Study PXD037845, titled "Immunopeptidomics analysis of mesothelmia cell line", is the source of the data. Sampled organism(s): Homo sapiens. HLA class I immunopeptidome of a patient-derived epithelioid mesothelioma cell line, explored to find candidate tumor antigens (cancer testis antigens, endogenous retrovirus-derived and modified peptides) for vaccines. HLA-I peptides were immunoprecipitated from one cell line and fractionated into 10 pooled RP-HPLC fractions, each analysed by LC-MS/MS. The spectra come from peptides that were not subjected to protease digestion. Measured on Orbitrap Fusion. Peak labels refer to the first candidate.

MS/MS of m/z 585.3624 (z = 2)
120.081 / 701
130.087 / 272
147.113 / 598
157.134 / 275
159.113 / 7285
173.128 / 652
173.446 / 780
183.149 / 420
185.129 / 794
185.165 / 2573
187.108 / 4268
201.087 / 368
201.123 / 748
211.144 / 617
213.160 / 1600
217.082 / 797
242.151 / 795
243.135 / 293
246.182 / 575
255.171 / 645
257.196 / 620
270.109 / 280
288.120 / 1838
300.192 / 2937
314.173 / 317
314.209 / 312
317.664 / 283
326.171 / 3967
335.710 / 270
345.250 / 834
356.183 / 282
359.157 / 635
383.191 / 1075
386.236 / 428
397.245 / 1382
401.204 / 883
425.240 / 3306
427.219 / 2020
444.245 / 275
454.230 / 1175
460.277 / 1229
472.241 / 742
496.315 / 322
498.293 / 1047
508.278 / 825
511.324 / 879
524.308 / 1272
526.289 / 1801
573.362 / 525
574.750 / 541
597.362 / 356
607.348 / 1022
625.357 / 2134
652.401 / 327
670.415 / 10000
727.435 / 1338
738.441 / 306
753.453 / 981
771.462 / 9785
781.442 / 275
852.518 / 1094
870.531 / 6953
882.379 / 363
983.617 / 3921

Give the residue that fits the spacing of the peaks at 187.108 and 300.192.
Observed difference: 113.084. Matching residue: leucine or isoleucine (L/I). Residue mass: 113.084.

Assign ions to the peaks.
y1 +K 147.113
y2 +V 246.182
y3 +V 345.250
y4 +D 460.277
y5 +L 573.362
y6 +P 670.415
y6++ 335.710
y7 +T 771.462
y7++ 386.236
y8 +V 870.531
y9 +I 983.617
b2 +SV 187.108
b3 +I 300.192
b6 +VTP 597.362
y1-NH3 130.087
y6-H2O 652.401
y7-H2O 753.453
y8-H2O 852.518
a2 159.113
int(VT-CO) 173.128
int(PL-CO) 183.149
int(VI-CO) 185.165
int(VT) 201.123
int(PL) 211.144
int(VI) 213.160
int(DVV) 314.173
int(IVT) 314.209
int(PLD) 326.171
int(PLDV) 425.240
int(TPLD) 427.219
int(PLDVV) 524.308

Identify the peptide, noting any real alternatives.
1. SVIVTPLDVVK (almost certain, 99%)

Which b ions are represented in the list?
b2, b3 and b6.